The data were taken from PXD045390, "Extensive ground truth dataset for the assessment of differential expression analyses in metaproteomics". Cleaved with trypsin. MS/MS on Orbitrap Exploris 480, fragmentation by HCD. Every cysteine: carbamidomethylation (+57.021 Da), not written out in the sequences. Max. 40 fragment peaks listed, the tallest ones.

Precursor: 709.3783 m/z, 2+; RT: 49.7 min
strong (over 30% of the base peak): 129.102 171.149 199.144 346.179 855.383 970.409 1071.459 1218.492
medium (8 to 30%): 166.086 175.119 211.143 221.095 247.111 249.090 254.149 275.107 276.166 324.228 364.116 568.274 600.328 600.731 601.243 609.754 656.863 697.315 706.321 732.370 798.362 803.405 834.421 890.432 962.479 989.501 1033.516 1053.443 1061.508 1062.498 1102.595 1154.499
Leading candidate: ASLLAQKEEMAAR
Reliability: very likely, 90%
Next best: -
Calculated mass: 1416.7395 Da
Error: +1.8 ppm
Share of listed intensity explained: 9%
Cleavages seen: 5 of 12
Observed mass: 1416.742 Da
Stretches of unproven order: A1-L4, E8-A12
Interpreted peaks: 175.119 [y1]; 254.149 [b3-H2O]; 706.321 [y6]; 834.421 [y7]; 962.479 [y8]; 1033.516 [y9]
Apparently also in the isolation window: VVM(ox)TDGTEYETR/2 at m/z 708.82, with 199.144 [b2]; 276.166 [y2]; 346.179 [b3]; 568.274 [y4]; 697.315 [y5]; 798.362 [y6]; 855.383 [y7]; 1071.459 [y9]